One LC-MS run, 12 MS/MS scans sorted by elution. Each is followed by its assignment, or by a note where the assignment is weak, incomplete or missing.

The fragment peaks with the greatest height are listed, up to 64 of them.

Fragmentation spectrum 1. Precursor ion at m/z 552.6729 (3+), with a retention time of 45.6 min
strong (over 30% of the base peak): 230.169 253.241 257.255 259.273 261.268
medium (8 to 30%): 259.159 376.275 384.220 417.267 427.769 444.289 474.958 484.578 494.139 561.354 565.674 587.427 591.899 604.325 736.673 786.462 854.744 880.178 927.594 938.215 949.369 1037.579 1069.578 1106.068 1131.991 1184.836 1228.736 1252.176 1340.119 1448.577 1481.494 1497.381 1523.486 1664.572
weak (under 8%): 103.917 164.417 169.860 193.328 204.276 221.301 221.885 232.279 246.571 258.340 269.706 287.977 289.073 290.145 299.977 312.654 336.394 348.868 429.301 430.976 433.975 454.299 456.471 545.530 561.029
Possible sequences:
  [+229.1629]-K[+229.1629]PGEPQGQK[+229.1629] (0.90)
Matched peaks:
- cleaved tag, 230.169
- y3, 561.354
- y8, 1069.578
- y5, 786.462
- b1, 587.427
- y1, 376.275

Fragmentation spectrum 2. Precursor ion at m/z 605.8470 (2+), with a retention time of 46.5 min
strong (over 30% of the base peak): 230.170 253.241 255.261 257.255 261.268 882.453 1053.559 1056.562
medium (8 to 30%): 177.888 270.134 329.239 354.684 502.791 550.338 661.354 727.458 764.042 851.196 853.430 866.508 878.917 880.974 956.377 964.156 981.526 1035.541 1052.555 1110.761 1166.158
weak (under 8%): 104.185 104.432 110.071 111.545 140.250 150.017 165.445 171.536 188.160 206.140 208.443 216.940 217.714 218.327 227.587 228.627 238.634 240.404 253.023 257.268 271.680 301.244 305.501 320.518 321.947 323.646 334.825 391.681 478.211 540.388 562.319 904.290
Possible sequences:
  [+229.1629]-VTC[+57.0215]ASSK[+229.1629] (0.45)
Matched peaks:
- cleaved tag, 230.170
- y6, 882.453
- y3, 550.338
- b4, 661.354
- b1, 329.239
- a3, 562.319
- a1, 301.244

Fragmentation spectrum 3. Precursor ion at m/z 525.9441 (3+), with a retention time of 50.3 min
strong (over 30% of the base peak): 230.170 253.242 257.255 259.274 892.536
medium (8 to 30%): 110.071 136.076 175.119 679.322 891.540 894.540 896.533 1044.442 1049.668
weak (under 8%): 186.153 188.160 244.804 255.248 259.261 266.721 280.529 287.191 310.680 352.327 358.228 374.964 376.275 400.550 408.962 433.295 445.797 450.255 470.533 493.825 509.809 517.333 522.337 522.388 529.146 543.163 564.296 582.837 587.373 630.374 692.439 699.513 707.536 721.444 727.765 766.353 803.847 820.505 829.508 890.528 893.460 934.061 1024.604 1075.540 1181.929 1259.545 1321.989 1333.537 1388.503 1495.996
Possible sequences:
  [+229.1629]-GYNDSYDK[+229.1629]R (0.90)
Matched peaks:
- cleaved tag, 230.170
- b4, 679.322
- b7, 1044.442
- y1, 175.119
- Imm-Y, 136.076
- b3, 564.296
- b5, 766.353
- y3-NH3, 630.374
- b1, 287.191
- b2, 450.255

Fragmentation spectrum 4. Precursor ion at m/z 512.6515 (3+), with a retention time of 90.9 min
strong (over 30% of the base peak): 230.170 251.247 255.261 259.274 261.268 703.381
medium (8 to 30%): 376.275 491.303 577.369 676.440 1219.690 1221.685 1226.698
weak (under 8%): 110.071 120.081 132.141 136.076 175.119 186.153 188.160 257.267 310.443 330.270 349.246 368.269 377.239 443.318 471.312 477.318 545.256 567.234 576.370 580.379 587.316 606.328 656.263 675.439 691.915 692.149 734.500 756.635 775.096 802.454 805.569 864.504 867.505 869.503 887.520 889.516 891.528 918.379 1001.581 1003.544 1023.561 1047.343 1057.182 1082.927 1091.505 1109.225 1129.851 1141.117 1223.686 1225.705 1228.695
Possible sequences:
  [+229.1629]-FK[+229.1629]VPDDK[+229.1629] (0.90)
Matched peaks:
- cleaved tag, 230.170
- y4, 703.381
- y1, 376.275
- y2, 491.303
- y5, 802.454
- y3, 606.328
- b1, 377.239
- b2, 734.500
- Imm-F, 120.081
- a3, 805.569
- a1, 349.246

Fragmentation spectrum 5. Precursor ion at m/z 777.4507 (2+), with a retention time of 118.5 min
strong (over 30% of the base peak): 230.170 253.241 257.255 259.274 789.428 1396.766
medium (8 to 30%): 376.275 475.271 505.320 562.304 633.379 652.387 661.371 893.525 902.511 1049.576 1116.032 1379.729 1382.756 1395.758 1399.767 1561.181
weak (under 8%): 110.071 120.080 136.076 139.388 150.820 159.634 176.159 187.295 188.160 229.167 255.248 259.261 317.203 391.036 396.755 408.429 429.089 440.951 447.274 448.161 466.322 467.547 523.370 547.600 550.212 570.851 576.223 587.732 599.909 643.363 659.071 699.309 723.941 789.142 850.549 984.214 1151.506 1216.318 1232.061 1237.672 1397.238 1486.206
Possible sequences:
  [+229.1629]-SSASVQLFEK[+229.1629] (0.99)
Matched peaks:
- cleaved tag, 230.170
- b6, 789.428
- b4, 562.304
- y1, 376.275
- y2, 505.320
- y5, 893.525
- y3, 652.387
- b5, 661.371
- b7, 902.511
- b8, 1049.576
- b3, 475.271
- a5, 633.379
- b1, 317.203
- Imm-F, 120.080
- b5-H2O, 643.363
- y5 2+, 447.274

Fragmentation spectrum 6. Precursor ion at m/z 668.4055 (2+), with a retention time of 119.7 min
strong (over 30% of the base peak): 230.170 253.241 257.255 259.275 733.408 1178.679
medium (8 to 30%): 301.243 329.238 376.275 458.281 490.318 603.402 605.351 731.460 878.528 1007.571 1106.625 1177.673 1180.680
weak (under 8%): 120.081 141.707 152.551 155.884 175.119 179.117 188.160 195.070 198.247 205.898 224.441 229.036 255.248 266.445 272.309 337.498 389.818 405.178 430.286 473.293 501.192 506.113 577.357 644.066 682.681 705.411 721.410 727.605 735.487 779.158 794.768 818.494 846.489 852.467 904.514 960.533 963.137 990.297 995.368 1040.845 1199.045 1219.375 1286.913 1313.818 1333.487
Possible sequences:
  [+229.1629]-VEFQINK[+229.1629] (0.99)
Matched peaks:
- cleaved tag, 230.170
- b4, 733.408
- b2, 458.281
- y5, 878.528
- a1, 301.243
- b3, 605.351
- b1, 329.238
- y2, 490.318
- y6, 1007.571
- y1, 376.275
- y3, 603.402
- y4, 731.460
- a4, 705.411
- b5, 846.489
- b6, 960.533
- a3, 577.357
- a5, 818.494
- a2, 430.286
- y2-NH3, 473.293
- Imm-F, 120.081
- int. EFQ, 405.178

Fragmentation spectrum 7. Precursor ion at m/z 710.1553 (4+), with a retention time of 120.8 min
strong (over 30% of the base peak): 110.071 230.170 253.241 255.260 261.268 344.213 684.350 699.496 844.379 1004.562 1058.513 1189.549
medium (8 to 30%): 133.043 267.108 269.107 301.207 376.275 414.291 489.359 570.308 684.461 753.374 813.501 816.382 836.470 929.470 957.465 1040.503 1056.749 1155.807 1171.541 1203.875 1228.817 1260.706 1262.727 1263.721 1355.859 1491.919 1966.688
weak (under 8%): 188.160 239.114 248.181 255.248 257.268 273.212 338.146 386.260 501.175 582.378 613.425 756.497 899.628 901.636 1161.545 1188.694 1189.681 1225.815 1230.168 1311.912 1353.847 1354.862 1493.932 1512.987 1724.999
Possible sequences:
  [+229.1629]-NPENC[+57.0215]ITMHEAGVVK[+229.1629]PLIK[+229.1629] (0.99)
Matched peaks:
- y4, 699.496
- cleaved tag, 230.170
- b5, 844.379
- Imm-H, 110.071
- b4, 684.350
- b1, 344.213
- b7, 1058.513
- b8, 1189.549
- b3, 570.308
- y1, 376.275
- b6, 957.465
- b7-H2O, 1040.503
- Imm-C(cam), 133.043
- a5, 816.382
- int. HE, 267.108
- b8-H2O, 1171.541
- y5, 1056.749
- int. MH, 269.107
- y2, 489.359
- a6, 929.470
- int. GVVK[+229.1629], 613.425
- y8, 1311.912
- int. PENC[+57.0215], 501.175
- int. HE-CO, 239.114
- int. HEA, 338.146
- y10 2+, 756.497

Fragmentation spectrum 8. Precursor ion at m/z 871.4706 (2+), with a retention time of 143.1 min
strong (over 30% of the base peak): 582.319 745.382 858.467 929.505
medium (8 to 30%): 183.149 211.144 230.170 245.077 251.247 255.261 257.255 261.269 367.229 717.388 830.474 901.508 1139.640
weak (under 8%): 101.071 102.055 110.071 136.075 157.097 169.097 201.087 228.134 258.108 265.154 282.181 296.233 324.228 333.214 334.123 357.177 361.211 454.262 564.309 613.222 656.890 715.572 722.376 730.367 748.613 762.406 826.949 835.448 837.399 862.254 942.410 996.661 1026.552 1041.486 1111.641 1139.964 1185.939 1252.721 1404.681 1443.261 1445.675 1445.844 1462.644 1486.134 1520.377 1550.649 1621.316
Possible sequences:
  [+229.1629]-HSQYLAPLIVGAED (0.99)
Matched peaks:
- b6, 929.505
- b5, 858.467
- b4, 745.382
- b3, 582.319
- cleaved tag, 230.170
- b8, 1139.640
- int. PL, 211.144
- a5, 830.474
- int. PL-CO, 183.149
- a4, 717.388
- y2-H2O, 245.077
- a6, 901.508
- b1, 367.229
- Imm-Y, 136.075
- a8, 1111.641
- int. VGA, 228.134
- b9, 1252.721
- int. PLI, 324.228
- b2, 454.262
- b7, 1026.552
- int. VG, 157.097
- int. AE, 201.087
- Imm-E, 102.055
- int. GAE, 258.108
- int. LAP, 282.181
- Imm-Q, 101.071
- int. VGAE, 357.177
- b3-H2O, 564.309
- Imm-H, 110.071
- int. AP, 169.097
- y3, 334.123

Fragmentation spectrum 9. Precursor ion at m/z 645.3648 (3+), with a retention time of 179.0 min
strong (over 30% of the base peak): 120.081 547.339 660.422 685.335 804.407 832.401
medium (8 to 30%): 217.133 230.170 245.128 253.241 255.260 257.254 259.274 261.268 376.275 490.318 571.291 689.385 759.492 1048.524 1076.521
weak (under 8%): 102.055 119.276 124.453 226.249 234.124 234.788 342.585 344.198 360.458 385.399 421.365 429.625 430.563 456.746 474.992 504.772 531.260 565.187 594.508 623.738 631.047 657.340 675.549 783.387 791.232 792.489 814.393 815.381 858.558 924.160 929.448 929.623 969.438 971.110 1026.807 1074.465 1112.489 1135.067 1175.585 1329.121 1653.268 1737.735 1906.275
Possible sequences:
  [+229.1629]-DPENFPFVVIGNK[+229.1629] (0.99)
Matched peaks:
- b5, 832.401
- b4, 685.335
- y3, 547.339
- Imm-F, 120.081
- y4, 660.422
- a5, 804.407
- b7, 1076.521
- y5, 759.492
- cleaved tag, 230.170
- int. FP-CO, 217.133
- int. FP, 245.128
- b3, 571.291
- a7, 1048.524
- y1, 376.275
- y2, 490.318
- a4, 657.340
- y6, 858.558
- b8, 1175.585
- b6, 929.448
- int. PFV, 344.198
- b5-NH3, 815.381
- b5-H2O, 814.393
- Imm-E, 102.055

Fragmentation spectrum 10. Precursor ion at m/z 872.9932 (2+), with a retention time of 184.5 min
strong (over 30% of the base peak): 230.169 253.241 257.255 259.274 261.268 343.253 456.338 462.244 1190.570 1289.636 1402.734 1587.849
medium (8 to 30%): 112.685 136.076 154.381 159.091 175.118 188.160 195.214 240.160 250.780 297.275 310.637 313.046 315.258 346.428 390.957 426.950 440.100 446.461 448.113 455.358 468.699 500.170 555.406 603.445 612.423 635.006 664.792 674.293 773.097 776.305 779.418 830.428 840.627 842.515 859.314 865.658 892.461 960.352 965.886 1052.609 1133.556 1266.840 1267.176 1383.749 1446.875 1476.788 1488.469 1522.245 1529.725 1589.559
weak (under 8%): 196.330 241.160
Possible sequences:
  [+229.1629]-ILVGETVLNDWTR (0.99)
Matched peaks:
- cleaved tag, 230.169
- b1, 343.253
- y12, 1402.734
- y3, 462.244
- y11, 1289.636
- y10, 1190.570
- b2, 456.338
- a1, 315.258
- y1, 175.118
- b6, 842.515
- y9, 1133.556
- b3, 555.406
- Imm-W, 159.091
- y5-NH3, 674.293
- b4, 612.423

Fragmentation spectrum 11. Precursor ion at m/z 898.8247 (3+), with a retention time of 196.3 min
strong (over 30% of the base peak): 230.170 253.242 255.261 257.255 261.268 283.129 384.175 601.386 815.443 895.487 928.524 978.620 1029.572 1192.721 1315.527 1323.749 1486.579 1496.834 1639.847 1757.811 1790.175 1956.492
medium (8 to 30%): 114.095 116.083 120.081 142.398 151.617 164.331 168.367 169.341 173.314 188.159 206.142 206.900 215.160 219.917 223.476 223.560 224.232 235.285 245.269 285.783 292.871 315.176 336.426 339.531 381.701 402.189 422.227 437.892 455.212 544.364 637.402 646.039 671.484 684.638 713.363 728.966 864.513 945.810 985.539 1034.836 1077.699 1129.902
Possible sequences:
  [+229.1629]-QQISEITPFIDGQLMYGPAK[+229.1629] (0.90)
Matched peaks:
- b6, 928.524
- b5, 815.443
- y4, 601.386
- b7, 1029.572
- cleaved tag, 230.170
- y6, 895.487
- y3, 544.364
- Imm-F, 120.081

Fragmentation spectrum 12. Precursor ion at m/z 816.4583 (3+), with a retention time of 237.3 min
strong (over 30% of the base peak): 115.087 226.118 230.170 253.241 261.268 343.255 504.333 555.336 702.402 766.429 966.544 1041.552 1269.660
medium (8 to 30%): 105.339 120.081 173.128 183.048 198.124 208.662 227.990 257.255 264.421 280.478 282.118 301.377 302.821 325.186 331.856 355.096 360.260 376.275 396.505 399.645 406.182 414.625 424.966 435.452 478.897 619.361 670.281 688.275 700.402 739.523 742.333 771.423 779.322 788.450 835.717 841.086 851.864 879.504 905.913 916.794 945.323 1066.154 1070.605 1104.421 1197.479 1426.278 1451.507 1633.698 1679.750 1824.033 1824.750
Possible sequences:
  [+229.1629]-LPDFNPQVELVSLFDQK[+229.1629] (0.99)
Matched peaks:
- b3, 555.336
- y6, 966.544
- b7, 1041.552
- b4, 702.402
- y4, 766.429
- y2, 504.333
- b1, 343.255
- cleaved tag, 230.170
- b9, 1269.660
- y1, 376.275
- y3, 619.361
- y5, 879.504
- Imm-F, 120.081
- int. PQV, 325.186

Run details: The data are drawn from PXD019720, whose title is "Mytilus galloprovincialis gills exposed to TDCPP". Biological source: Mytilus galloprovincialis. Sample details: run type: fraction series; material: gills; mixed conditions: control, solvent control (acetone) and TDCPP 10 µg/L at 7 and 28 days; extract: high pH reversed-phase peptide fraction; fraction: fraction 6. The digestion used trypsin. The instrument used was LTQ Orbitrap Elite.